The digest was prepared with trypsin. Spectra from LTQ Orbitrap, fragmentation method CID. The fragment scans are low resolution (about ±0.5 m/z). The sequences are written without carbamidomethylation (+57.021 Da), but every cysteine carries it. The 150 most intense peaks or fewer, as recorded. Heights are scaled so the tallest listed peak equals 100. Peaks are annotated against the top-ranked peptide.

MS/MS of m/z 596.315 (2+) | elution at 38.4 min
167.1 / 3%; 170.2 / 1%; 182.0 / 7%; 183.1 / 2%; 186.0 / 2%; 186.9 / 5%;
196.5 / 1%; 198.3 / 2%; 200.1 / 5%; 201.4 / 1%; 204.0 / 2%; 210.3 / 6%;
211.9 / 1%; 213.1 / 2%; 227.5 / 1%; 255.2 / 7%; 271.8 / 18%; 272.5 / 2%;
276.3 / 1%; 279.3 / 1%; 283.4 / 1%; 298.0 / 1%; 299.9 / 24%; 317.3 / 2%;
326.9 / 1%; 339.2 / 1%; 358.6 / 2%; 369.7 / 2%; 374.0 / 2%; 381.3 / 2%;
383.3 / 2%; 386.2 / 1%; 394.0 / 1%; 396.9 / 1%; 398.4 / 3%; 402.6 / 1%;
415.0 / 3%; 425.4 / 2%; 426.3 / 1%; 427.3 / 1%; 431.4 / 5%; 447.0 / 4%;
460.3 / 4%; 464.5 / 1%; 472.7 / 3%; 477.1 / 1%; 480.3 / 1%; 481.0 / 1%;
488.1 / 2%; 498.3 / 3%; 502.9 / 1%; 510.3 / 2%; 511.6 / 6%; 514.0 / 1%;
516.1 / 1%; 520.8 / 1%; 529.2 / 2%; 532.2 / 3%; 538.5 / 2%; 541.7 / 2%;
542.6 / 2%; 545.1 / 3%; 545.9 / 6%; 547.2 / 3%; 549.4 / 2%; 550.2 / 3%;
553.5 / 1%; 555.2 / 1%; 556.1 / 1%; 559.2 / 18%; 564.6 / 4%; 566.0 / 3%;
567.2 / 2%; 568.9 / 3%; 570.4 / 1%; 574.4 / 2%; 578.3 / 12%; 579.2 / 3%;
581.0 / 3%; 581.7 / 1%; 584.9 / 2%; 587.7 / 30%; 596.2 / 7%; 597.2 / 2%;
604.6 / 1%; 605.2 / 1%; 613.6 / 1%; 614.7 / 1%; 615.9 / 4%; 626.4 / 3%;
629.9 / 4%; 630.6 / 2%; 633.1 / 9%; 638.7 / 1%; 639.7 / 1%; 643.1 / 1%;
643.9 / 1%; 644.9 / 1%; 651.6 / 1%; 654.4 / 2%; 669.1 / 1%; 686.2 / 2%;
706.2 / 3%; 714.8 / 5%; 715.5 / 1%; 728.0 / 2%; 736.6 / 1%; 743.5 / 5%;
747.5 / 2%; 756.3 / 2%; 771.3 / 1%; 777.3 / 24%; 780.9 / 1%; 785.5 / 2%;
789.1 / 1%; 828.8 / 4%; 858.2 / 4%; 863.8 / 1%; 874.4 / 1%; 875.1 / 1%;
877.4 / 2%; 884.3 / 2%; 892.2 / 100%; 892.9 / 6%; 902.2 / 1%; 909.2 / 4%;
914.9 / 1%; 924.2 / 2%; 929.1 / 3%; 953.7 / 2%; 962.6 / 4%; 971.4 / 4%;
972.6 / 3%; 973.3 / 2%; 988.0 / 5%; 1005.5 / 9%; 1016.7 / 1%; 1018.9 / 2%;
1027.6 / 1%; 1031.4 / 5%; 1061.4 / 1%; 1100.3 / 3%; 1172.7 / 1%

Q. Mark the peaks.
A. y2 (204.0) | y5 (559.2) | y7 (777.3) | y8 (892.2) | y9 (1005.5) | b2 (299.9) | b3 (415.0) | b5 (633.1) | y2-NH3 (186.9) | b7-NH3 (858.2) | b8-NH3 (971.4) | a2 or y5-NH3++ (271.8)

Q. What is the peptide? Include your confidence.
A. WIDFAQNIGK
Confidence: firm

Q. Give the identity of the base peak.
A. m/z 892.2, ion y8, the last 8 residues (DFAQNIGK), charge 1+.